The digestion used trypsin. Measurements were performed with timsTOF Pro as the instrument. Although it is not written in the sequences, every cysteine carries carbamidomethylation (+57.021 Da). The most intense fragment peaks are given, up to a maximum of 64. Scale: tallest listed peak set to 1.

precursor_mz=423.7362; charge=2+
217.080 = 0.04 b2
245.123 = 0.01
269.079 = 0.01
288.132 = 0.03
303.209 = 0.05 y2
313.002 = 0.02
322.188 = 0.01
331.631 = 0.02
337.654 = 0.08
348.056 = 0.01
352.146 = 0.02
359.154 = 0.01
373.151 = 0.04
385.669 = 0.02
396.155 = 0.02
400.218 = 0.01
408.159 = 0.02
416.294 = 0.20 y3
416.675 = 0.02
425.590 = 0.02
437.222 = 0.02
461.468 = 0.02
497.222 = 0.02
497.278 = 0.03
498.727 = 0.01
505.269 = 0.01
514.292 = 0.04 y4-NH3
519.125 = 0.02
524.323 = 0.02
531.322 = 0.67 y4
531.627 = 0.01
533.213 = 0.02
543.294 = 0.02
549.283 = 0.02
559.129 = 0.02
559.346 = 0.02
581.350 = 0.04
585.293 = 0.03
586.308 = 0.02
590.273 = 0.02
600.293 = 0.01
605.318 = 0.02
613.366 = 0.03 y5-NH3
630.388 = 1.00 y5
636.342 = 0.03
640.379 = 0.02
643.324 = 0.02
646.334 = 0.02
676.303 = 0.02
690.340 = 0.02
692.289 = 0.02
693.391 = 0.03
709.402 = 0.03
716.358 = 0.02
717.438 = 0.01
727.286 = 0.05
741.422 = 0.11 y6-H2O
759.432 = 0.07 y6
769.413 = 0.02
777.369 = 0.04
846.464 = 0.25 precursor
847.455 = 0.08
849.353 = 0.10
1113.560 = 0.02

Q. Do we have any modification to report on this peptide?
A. Nope.

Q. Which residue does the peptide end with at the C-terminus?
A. R = arginine.

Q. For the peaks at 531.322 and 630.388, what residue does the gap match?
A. The distance between the peaks is 99.066, which fits the residue mass of valine (V), 99.068.

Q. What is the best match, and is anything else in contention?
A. SEVDLKR, firm

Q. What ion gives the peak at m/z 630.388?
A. It is y5 at m/z 630.388: the last 5 residues (VDLKR), charge 1+.

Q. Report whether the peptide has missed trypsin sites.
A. 1, namely after K6.

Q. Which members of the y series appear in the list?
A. y2, y3, y4, y5 and y6.